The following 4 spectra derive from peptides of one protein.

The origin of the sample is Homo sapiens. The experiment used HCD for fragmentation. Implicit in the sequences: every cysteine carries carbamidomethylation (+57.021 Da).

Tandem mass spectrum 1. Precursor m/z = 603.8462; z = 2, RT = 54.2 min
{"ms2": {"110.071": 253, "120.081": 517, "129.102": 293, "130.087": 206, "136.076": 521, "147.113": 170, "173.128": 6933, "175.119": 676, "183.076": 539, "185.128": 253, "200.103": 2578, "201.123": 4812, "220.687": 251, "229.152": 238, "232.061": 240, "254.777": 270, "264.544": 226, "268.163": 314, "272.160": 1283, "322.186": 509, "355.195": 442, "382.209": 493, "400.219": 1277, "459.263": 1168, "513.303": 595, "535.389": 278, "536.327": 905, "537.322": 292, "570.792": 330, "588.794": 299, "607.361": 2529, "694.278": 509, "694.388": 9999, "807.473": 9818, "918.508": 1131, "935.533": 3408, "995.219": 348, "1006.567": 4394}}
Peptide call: SLAQLSATIFR
Estimated confidence: 0.99
Assigned peaks:
694.388  y6
807.473  y7
173.128  a2
201.123  b2
1006.567  y9
935.533  y8
200.103  AQ internal
607.361  y5
272.160  b3
400.219  b4
459.263  y8-H2O(2+)
918.508  y8-NH3
175.119  y1
513.303  b5
120.081  F immonium
322.186  y2
382.209  b4-H2O
185.128  LA internal

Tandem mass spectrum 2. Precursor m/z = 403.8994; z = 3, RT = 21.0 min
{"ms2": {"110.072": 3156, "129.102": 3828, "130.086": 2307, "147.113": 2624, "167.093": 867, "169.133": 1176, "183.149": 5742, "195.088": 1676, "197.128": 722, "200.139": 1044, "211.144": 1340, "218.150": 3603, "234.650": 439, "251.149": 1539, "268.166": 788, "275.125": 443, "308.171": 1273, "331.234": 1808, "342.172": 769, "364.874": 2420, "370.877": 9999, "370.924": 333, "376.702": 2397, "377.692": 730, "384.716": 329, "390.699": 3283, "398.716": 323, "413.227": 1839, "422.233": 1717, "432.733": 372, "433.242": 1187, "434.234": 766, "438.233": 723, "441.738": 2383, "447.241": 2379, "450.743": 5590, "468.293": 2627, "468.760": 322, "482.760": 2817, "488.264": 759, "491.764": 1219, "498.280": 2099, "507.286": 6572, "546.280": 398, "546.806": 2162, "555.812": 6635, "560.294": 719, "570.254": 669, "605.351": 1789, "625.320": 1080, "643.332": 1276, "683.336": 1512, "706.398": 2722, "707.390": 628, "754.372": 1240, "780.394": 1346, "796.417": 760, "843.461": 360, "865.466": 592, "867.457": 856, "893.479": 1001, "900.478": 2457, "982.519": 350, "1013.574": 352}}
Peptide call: VPLGHTHHLAK
Estimated confidence: 0.99
Assigned peaks:
370.877  y10(3+)
555.812  y10(2+)
507.286  y9(2+)
183.149  PL-CO internal
450.743  y8(2+)
129.102  y1-H2O
218.150  y2
110.072  H immonium
706.398  y6
468.293  y4
147.113  y1
900.478  y8
441.738  y8-H2O(2+)
130.086  y1-NH3
546.806  y10-H2O(2+)
498.280  y9-H2O(2+)
413.227  y7-H2O(2+)
331.234  y3
422.233  y7(2+)
195.088  GH internal
251.149  HL internal
211.144  PL internal
643.332  PLGHTH internal
308.171  LGH internal
169.133  a2
200.139  y2-H2O
167.093  GH-CO internal
268.166  PLG internal
197.128  b2
275.125  HH internal
234.650  y4(2+)
843.461  y7

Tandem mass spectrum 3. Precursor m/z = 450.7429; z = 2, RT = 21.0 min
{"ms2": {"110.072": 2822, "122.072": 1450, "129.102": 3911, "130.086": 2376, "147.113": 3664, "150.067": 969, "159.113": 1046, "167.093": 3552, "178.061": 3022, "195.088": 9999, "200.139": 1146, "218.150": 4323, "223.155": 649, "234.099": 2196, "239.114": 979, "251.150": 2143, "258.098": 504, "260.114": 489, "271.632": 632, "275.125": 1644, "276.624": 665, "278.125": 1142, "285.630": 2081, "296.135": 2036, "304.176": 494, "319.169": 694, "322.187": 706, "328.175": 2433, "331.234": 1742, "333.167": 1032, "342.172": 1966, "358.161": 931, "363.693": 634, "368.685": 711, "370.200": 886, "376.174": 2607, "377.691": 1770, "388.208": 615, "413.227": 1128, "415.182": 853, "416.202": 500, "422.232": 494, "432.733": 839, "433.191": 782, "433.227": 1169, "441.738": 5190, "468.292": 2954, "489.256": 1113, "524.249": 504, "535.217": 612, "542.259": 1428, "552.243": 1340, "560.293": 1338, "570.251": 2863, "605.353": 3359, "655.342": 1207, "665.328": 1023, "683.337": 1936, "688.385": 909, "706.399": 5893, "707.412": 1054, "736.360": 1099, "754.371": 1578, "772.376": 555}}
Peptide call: GHTHHLAK
Estimated confidence: 0.99
Assigned peaks:
195.088  b2
706.399  y6
441.738  parent-H2O(2+)
218.150  y2
129.102  y1-H2O
147.113  y1
167.093  a2
605.353  y5
468.292  y4
570.251  b5
110.072  H immonium
376.174  HTH internal
130.086  y1-NH3
251.150  HL internal
285.630  b5(2+)
296.135  b3
342.172  b6(2+)
683.337  b6
377.691  b7(2+)
331.234  y3
275.125  HH internal
754.371  b7
542.259  a5
552.243  b5-H2O
655.342  a6
200.139  y2-H2O
278.125  b3-H2O
413.227  y7-H2O(2+)
489.256  THHL internal
736.360  b7-H2O
333.167  b6-H2O(2+)
665.328  b6-H2O
239.114  HT internal
358.161  HTH-H2O internal
688.385  y6-H2O
415.182  b4-H2O
433.191  b4
368.685  b7-H2O(2+)
322.187  HLA internal
276.624  b5-H2O(2+)
223.155  HL-CO internal
388.208  HHL internal
422.232  y7(2+)

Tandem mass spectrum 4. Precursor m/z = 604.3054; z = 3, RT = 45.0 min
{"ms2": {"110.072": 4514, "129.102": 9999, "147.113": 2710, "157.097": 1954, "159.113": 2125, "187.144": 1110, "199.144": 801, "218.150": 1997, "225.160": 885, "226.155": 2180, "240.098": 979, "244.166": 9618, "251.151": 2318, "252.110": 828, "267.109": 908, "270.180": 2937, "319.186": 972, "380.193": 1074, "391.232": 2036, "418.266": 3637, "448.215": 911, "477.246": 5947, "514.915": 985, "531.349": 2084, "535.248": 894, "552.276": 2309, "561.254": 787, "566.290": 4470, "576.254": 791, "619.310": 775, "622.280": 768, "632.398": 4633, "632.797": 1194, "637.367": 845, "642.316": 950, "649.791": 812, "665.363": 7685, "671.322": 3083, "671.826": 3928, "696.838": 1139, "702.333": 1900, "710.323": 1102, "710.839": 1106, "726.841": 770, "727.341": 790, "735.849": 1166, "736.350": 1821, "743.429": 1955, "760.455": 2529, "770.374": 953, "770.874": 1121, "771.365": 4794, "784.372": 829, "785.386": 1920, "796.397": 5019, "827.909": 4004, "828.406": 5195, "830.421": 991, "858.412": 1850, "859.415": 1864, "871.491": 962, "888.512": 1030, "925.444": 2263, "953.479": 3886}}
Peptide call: GVLAEHGGHPAQEHFPK
Estimated confidence: 0.99
Assigned peaks:
129.102  a2
244.166  y2
477.246  y8(2+)
828.406  y15(2+) 13C
771.365  y14(2+)
110.072  H immonium
827.909  y15(2+)
671.826  y12(2+) 13C
953.479  y8
671.322  y12(2+)
270.180  b3
147.113  y1
552.276  y15(3+)
226.155  y2-H2O
391.232  y3
157.097  b2
785.386  y6
702.333  b14-NH3(2+)
859.415  b9 13C
858.412  b9
736.350  y13(2+) 13C
735.849  y13(2+)
710.839  b14(2+)
710.323  PAQEHF internal
830.421  a9
642.316  b13(2+)
267.109  EH internal
784.372  b15(2+)
252.110  HGG internal
727.341  y13-NH3(2+)
726.841  y13-H2O(2+)
Probably co-isolated: SVLHEVMEQQTLSIAK, 3+, precursor 604.99. Ions: y2 218.150, y4 418.266, y5 531.349, b5 566.290, y6 632.398, b6 665.363, y7 760.455, b7 796.397, y8 888.512, b8 925.444

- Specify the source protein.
  Importin-4 (IPO4, Q8TEX9).

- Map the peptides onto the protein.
  SLAQLSATIFR (99-109), VPLGHTHHLAK (447-457), GHTHHLAK (450-457), GVLAEHGGHPAQEHFPK (924-940).

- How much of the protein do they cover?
  Residue count: 39 covered of 1081 total (4%).